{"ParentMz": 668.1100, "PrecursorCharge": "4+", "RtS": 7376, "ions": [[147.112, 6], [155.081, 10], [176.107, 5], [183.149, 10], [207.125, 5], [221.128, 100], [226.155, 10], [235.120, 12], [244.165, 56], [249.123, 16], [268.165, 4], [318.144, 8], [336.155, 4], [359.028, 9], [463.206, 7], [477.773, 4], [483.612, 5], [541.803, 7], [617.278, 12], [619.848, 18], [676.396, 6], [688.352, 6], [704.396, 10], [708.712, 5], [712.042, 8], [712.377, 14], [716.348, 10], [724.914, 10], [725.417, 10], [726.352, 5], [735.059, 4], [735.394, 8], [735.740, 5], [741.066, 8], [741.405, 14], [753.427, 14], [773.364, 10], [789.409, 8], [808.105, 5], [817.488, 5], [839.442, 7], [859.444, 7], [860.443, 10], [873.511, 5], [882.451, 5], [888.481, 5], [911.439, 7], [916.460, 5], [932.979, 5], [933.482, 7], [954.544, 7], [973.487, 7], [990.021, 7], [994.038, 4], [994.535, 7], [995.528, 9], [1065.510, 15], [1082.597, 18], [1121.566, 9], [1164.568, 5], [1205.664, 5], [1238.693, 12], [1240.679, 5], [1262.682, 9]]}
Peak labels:
147.112	y1 +K
244.165	y2 +P
704.396	y6
817.488	y7 +L
954.544	y8 +H
477.773	y8 2+
1082.597	y10 +GA
541.803	y10 2+
1238.693	y12 +GV
619.848	y12 2+
676.396	y13 2+ +I
724.914	y14 2+ +P
483.612	y14 3+
753.427	y15 2+ +G
994.038	y22 2+
708.712	y23 3+ +H
741.066	y24 3+ +P
249.123	b2 +TF
336.155	b3 +S
911.439	b10
1065.510	b12 +PG
1164.568	b13 +V
226.155	y2-H2O
318.144	b3-H2O
221.128	a2
155.081	int(GP)
207.125	int(PH-CO)
235.120	int(PH)
268.165	int(GPI)
463.206	int(PHGGGG)
725.417	y14 2+ 13C
741.405	y24 3+ 13C
994.535	y22 2+ 13C
Sequences that fit:
1. TFSIPHGGGGPGVGPIGVGAHLAEFLPK	0.99
Chemical formula: C124H189N33O33 | Error: -0.6 ppm | Matched intensity: 66% | Bond coverage: 17 of 27 | Protein match: Glycine dehydrogenase (decarboxylating) (gcvP, Q6MPZ6) | Taxon: Bdellovibrio bacteriovorus | Observed mass: 2668.411 Da

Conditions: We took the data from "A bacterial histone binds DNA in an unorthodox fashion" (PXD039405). Sample conditions: organism: Bdellovibrio bacteriovorus; material: cells; extract: whole cell extract; method: Q Exactive, HCD, 120 min gradient. The enzyme used for digestion was trypsin. Fragmentation by HCD.